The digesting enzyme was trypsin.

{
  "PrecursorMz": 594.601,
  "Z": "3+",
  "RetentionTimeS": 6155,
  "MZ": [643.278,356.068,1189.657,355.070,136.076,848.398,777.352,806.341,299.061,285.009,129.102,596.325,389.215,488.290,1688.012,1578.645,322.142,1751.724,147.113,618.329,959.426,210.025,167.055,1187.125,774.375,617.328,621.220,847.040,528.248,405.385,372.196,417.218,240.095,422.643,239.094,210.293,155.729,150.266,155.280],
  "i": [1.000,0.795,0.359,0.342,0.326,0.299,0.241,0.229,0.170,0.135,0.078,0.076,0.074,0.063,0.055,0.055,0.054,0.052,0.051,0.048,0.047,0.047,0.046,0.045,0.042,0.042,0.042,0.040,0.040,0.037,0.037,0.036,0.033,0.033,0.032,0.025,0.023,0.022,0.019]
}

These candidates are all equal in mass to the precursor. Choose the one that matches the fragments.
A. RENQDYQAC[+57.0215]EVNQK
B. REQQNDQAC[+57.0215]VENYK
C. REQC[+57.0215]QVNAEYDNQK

Chosen: A (RENQDYQAC[+57.0215]EVNQK). Matched b and y fragment ions: 10 for A, 1 for B and 2 for C.

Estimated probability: 99%
Peak identities: y1 147.11; y3 389.22; y4 488.29; y5 617.33; y6 777.35; y7 848.40; b4 528.25; b5 643.28; b5^2+ 322.14; b6 806.34; y1-18 129.10; y8-17 959.43; a3 372.20; imm(Y) 136.08